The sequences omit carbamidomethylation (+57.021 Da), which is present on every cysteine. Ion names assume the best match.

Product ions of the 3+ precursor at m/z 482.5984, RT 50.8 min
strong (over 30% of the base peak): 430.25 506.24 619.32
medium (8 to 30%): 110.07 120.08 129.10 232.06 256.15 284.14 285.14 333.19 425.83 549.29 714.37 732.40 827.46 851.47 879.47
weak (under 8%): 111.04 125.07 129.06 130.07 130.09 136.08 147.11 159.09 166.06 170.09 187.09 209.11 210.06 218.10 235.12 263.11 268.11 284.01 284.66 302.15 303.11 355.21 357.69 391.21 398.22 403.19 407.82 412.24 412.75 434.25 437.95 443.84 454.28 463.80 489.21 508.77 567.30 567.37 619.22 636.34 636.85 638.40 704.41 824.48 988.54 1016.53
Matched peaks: 147.11 (y1), 333.19 (y2), 430.25 (y3), 714.37 (y5), 357.69 (y5^2), 827.46 (y6), 391.21 (b3), 506.24 (b4), 619.32 (b5), 732.40 (b6), 879.47 (b7), 1016.53 (b8), 508.77 (b8^2), 129.10 (y1-H2O), 130.09 (y1-NH3), 412.24 (y3-H2O), 549.29 (y4-H2O), 636.34 (y10-H2O^2), 489.21 (b4-NH3), 704.41 (a6), 851.47 (a7), 988.54 (a8), 235.12 (internal HP), 256.15 (internal PW-CO), 284.14 (internal PW), 285.14 (internal FH), 398.22 (internal IFH), 110.07 (imm. H), 120.08 (imm. F), 159.09 (imm. W), 636.85 (y10-H2O^2 M+1)
Suggested sequence: RFSDIIFHPWK
ID confidence: 99%
Mods: none
Theoretical neutral mass: 1444.7616 Da
Matched intensity: 82%
Source protein: Protein Aster-B (GRAMD1B, Q3KR37)
Location: 407-417
Stretches of unproven order: R1-S3

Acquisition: The sample was sourced from Homo sapiens. Cleavage enzyme: trypsin. For these spectra the fragmentation method was HCD.